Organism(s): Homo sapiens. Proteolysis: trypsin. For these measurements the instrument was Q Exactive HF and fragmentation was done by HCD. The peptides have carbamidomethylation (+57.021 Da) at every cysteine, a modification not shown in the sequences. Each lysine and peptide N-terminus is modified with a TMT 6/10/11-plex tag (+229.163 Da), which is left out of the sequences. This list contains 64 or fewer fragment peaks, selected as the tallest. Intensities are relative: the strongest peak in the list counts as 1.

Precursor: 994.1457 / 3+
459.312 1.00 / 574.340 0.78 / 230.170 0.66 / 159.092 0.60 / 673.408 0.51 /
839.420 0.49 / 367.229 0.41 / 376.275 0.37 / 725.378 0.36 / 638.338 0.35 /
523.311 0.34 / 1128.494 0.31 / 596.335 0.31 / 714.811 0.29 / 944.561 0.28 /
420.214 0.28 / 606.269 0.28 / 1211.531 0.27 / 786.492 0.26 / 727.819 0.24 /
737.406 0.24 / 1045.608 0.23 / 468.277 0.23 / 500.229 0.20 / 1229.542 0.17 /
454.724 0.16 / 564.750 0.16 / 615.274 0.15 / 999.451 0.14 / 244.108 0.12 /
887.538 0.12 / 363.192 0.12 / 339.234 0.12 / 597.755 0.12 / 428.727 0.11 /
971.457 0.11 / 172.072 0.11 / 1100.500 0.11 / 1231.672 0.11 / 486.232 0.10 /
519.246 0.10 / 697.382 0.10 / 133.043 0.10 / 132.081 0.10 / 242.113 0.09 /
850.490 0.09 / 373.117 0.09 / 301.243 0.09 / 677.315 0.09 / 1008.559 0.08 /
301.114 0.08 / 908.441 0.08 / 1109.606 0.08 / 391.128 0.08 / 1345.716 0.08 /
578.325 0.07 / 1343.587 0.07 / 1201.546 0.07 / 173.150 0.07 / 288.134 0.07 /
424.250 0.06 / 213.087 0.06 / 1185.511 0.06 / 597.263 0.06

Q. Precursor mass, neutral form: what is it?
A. From (m/z − 1.00728) × 3 we get 2979.415 Da.

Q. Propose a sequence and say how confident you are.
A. HTQENCETWGVNGETGTLVDM(+15.99)K
Conf.: 99%
Also possible: none in contention

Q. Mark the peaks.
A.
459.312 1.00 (y2-64) / 574.340 0.78 (y3-64) / 230.170 0.66 (whole tag) / 159.092 0.60 (immonium W) / 673.408 0.51 (y4-64) /
839.420 0.49 (b5) / 367.229 0.41 (b1) / 376.275 0.37 (y1) / 725.378 0.36 (b4) / 638.338 0.35 (y3) /
523.311 0.34 (y2) / 1128.494 0.31 (b7) / 596.335 0.31 (b3) / 714.811 0.29 (none) / 944.561 0.28 (y7-64) /
420.214 0.28 (b5^2) / 606.269 0.28 (b8-18^2) / 1211.531 0.27 (b8-18) / 786.492 0.26 (y5-64) / 727.819 0.24 (b10-18^2) /
737.406 0.24 (y4) / 1045.608 0.23 (y8-64) / 468.277 0.23 (b2) / 500.229 0.20 (b6^2) / 1229.542 0.17 (b8) /
454.724 0.16 (none) / 564.750 0.16 (b7^2) / 615.274 0.15 (b8^2) / 999.451 0.14 (b6) / 244.108 0.12 (internal WG) /
887.538 0.12 (y6-64) / 363.192 0.12 (b4^2) / 339.234 0.12 (a1) / 597.755 0.12 (none) / 428.727 0.11 (none) /
971.457 0.11 (a6) / 172.072 0.11 (internal NG) / 1100.500 0.11 (a7) / 1231.672 0.11 (y10-64) / 486.232 0.10 (none) /
519.246 0.10 (none) / 697.382 0.10 (a4) / 133.043 0.10 (immonium C(cam)) / 132.081 0.10 (none) / 242.113 0.09 (none) /
850.490 0.09 (y5) / 373.117 0.09 (internal CET-18) / 301.243 0.09 (none) / 677.315 0.09 (none) / 1008.559 0.08 (y7) /
301.114 0.08 (internal NGE) / 908.441 0.08 (none) / 1109.606 0.08 (y8) / 391.128 0.08 (internal CET) / 1345.716 0.08 (y11-64) /
578.325 0.07 (b3-18) / 1343.587 0.07 (none) / 1201.546 0.07 (a8) / 173.150 0.07 (none) / 288.134 0.07 (internal TW) /
424.250 0.06 (none) / 213.087 0.06 (none) / 1185.511 0.06 (none) / 597.263 0.06 (none)

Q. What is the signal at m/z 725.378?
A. m/z 725.378 is assigned as b4, that is, the first 4 residues (HTQE), charge 1+.